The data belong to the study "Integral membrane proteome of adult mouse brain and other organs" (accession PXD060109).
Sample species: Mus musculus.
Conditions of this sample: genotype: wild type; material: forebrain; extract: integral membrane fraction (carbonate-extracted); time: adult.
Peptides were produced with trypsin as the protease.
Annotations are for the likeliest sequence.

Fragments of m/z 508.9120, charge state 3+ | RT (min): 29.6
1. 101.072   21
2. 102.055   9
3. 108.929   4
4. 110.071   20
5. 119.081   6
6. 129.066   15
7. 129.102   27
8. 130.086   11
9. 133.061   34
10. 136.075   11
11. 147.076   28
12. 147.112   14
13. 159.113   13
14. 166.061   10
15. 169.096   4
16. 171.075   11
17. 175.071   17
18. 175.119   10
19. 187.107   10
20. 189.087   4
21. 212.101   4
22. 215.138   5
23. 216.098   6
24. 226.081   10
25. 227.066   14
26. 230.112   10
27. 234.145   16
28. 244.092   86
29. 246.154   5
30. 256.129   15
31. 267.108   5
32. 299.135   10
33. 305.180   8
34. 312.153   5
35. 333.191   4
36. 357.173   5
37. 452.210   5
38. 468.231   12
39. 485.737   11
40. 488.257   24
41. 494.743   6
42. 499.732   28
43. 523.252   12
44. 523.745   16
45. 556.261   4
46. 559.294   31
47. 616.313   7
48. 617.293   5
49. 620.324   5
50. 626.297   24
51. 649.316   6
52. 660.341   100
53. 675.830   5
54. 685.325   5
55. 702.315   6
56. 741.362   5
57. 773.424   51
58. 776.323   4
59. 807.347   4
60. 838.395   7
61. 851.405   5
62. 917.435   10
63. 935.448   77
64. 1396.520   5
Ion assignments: y(1) = 147.11, y(2) = 234.15, y(5) = 620.32, y(7) = 838.40, y(8) = 935.45, y(8)(2+) = 468.23, y(11)(2+) = 626.30, y(12)(2+) = 675.83, b(2) = 175.07, y(1)-H2O = 129.10, y(1)-NH3 = 130.09, y(8)-H2O = 917.44, y(9)-H2O(2+) = 523.25, y(9)-NH3(2+) = 523.75, y(11)-H2O(2+) = 617.29, b(3)-H2O = 256.13, a(2) = 147.08, internal-PSMKEE = 702.32, imm(Q) = 101.07, imm(E) = 102.06
Putative peptide: SSVSTQPSMKEESK
Chance of being right: 0.99
Next best: none found
Mods: none; Chemical formula: C61H105N17O26S; Calculated monoisotopic mass: 1523.7137 Da; Explained intensity: 35%; Cleavages seen: 7 of 13; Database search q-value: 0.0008; Order not fixed by the main ion series: S4-Q6, S8-M9, K10-E12